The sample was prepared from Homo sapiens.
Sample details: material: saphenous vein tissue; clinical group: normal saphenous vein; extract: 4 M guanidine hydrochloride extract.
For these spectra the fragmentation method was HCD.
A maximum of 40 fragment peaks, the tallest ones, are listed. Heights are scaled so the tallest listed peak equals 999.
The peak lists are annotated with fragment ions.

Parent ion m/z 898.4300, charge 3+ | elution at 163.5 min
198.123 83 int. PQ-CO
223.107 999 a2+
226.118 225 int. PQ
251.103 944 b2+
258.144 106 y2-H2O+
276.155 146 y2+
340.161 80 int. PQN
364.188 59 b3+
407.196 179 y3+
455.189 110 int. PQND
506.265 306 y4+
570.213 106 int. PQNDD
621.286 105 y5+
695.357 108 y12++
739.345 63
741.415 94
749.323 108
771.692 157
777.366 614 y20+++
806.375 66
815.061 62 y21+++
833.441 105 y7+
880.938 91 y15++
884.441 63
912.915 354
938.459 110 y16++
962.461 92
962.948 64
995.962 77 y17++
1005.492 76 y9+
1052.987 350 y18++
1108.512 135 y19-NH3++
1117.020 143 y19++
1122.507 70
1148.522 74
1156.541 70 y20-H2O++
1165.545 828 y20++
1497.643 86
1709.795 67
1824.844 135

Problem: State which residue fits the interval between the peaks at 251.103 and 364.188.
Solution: Spacing 113.085 -> leucine or isoleucine (L/I), residue mass 113.084.

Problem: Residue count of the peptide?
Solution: 23 amino acid residues.

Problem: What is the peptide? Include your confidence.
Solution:
  SYIPQNDDELELRDGDIVDVMEK | 99%